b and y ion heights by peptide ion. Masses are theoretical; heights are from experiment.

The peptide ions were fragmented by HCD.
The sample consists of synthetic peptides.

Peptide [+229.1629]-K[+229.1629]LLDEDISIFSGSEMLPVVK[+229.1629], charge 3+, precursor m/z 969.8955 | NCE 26
336.236 9 y4^2
376.276 19 y1
392.778 2 y5^2
464.815 4 b4^2
475.344 9 y2
574.413 4 y3
586.850 11 b6^2
643.392 9 b7^2
671.465 100 y4
686.908 18 b8^2
743.450 19 b9^2
784.549 18 y5
811.955 4 y13^2
816.984 21 b10^2
860.500 19 b11^2
889.011 5 b12^2
915.590 11 y6
932.527 11 b13^2
997.048 46 b14^2
1062.569 51 b15^2
1119.111 72 b16^2
1131.665 5 y8
1167.637 4 b17^2
1188.686 11 y9
1217.171 4 b18^2
1266.705 5 b19^2
1275.718 11 y10
1422.786 7 y11

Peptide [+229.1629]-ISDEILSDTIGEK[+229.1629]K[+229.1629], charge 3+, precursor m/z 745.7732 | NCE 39
343.254 48 b1
367.270 27 y2^2
376.276 36 y1
430.286 14 b2
431.792 9 y3^2
460.302 39 y4^2
516.845 18 y5^2
545.313 68 b3
567.368 100 y6^2
624.882 11 y7^2
668.398 16 y8^2
674.356 66 b4
724.940 18 y9^2
733.534 14 y2
781.482 11 y10^2
787.440 55 b5
846.003 18 y11^2
862.576 5 y3
900.524 18 b6
903.517 5 y12^2
919.598 39 y4
930.522 2 b13^2
947.033 20 y13^2
987.556 5 b7
1102.583 25 b8
1133.729 7 y6
1203.631 5 b9
1248.756 2 y7
1335.788 7 y8
1448.872 2 y9

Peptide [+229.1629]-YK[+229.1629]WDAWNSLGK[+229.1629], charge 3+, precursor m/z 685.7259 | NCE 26
375.749 3 b2^2
376.276 5 y1
393.234 2 b1
433.297 28 y2
467.271 1 y6^2
468.789 3 b3^2
526.302 100 b4^2
546.381 11 y3
561.821 16 b5^2
633.413 18 y4
654.861 28 b6^2
711.882 33 b7^2
747.456 17 y5
755.398 26 b8^2
811.940 20 b9^2
831.972 4 y10^2
840.451 5 b10^2
933.536 8 y6
1004.573 34 y7
1051.598 2 b4
1119.600 1 y8
1122.635 3 b5
1308.714 1 b6

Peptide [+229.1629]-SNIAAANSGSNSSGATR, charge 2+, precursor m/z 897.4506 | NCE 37
175.119 44 y1
276.167 3 y2
317.202 39 b1
347.204 3 y3
404.225 7 y4
431.245 100 b2
491.257 13 y5
544.329 78 b3
578.289 14 y6
615.366 94 b4
686.403 71 b5
692.332 9 y7
757.441 42 b6
779.364 8 y8
836.386 22 y9
871.484 27 b7
923.418 28 y10
958.516 15 b8
1015.537 10 b9
1037.461 38 y11
1102.569 8 b10
1108.498 54 y12
1179.535 76 y13
1216.612 8 b11
1250.572 89 y14
1303.644 4 b12
1363.656 26 y15
1477.699 23 y16
1518.735 5 b15

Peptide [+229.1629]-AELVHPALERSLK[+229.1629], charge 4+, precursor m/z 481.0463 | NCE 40
301.207 12 b1
366.750 9 y4^2
376.276 33 y1
381.575 4 y8^3
390.234 3 b5^2
430.250 76 b2
438.761 1 b6^2
474.279 3 b7^2
487.813 15 y6^2
489.360 8 y2
523.332 39 y7^2
530.821 1 b8^2
543.334 100 b3
571.858 96 y8^2
576.392 15 y3
640.388 6 y9^2
642.402 61 b4
673.393 21 b10^2
779.461 4 b5
1045.657 2 y7
1142.709 2 y8

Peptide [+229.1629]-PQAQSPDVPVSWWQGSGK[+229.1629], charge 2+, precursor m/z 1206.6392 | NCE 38
327.223 3 b1
376.276 38 y1
433.297 43 y2
455.282 89 b2
520.329 28 y3
526.319 74 b3
577.351 82 y4
654.377 100 b4
705.409 43 y5
741.409 71 b5
891.489 38 y6
953.489 93 b7
1052.557 33 b8
1077.568 10 y7
1149.610 3 b9
1164.600 15 y8
1248.679 4 b10
1335.711 3 b11
1360.721 14 y10
1459.790 3 y11

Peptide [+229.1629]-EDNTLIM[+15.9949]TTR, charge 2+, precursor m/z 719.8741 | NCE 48
175.119 73 y1
276.167 51 y2
359.213 32 b1
377.214 23 y3
474.240 76 b2
588.283 49 b3
689.330 100 b4
802.414 56 b5
915.498 12 b6

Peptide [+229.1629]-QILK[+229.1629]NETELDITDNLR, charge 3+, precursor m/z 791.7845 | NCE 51
175.119 65 y1
288.203 12 y2
358.229 100 b1
402.246 49 y3
471.313 39 b2
517.273 4 y4
528.352 5 b5^2
584.397 16 b3
592.874 7 b6^2
618.321 4 y5
643.398 3 b7^2
707.919 3 b8^2
731.405 15 y6
821.974 2 b10^2
846.432 2 y7
959.516 2 y8

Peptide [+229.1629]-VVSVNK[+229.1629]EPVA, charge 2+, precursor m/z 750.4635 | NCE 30
189.123 1 y2
286.176 9 y3
329.239 40 b1
428.307 23 b2
515.339 9 b3
543.358 15 b6^2
607.879 100 b7^2
614.407 6 b4
656.405 17 b8^2
705.940 54 b9^2
728.450 4 b5
772.477 4 y5
886.520 10 y6
985.588 3 y7
1072.620 9 y8
1171.688 10 y9
1214.751 4 b7

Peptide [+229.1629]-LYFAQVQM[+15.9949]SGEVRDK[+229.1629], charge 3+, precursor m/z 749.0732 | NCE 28
343.254 100 b1
373.740 83 y4^2
376.276 100 y1
466.772 33 y6^2
491.303 17 y2
506.318 50 b2
510.288 17 y7^2
653.386 33 b3
724.423 50 b4
746.472 33 y4
796.917 17 y12^2
852.482 50 b5
870.451 17 y13^2
951.983 50 y14^2

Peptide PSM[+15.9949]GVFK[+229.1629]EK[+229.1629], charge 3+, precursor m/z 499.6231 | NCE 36
185.092 17 b2
332.127 3 b3
376.276 15 y1
389.149 5 b4
431.792 22 y3^2
488.217 1 b5
505.318 100 y2
554.860 20 y5^2
583.371 100 y6^2
656.889 17 y7^2
700.405 36 y8^2
862.576 2 y3
1009.645 9 y4